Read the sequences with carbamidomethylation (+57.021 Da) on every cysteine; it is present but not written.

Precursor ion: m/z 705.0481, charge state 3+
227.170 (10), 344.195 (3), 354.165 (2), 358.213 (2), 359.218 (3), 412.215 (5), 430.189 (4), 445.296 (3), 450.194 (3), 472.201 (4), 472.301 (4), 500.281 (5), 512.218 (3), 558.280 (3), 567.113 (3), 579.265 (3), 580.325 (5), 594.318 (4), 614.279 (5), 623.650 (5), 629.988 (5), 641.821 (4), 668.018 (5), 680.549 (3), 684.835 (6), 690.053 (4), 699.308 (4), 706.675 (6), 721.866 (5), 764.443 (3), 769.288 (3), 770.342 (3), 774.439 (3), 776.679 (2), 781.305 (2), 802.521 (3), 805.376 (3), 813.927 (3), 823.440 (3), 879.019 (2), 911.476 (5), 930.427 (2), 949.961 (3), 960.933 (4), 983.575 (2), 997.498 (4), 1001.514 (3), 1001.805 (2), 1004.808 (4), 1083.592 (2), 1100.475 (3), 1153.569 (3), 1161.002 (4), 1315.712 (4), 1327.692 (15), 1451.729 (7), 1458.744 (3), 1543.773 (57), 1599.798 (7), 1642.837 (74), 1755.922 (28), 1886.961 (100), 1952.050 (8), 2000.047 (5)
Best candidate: IIMIVTDGRPQDSVAEVAAK
P(correct): 90%
Chemical formula: C91H157N25O30S
Theoretical neutral mass: 2112.1249 Da
Error: -1.1 ppm
Matched intensity: 58%
Bonds covered: 9 of 19
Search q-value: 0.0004
Observed mass: 2112.122 Da
Residues whose order the peaks leave open: G8-R9, P10-D12, S13-K20
Annotation:
358.213	b3
500.281	b9++
721.866	y14++
774.439	y8
1327.692	y13
1543.773	y15
1642.837	y16
1755.922	y17
1886.961	y18
2000.047	y19

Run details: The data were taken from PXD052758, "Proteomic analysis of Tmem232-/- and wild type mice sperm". Sample from Mus musculus. Sample conditions: material: sperm from caudal epididymis; time: 8 weeks old; multiplexed genotypes: Tmem232 knockout and wild type. The proteins underwent trypsin digestion. Analysis was carried out on timsTOF Pro. Charge deconvolution was applied to those fragments whose charge was readable.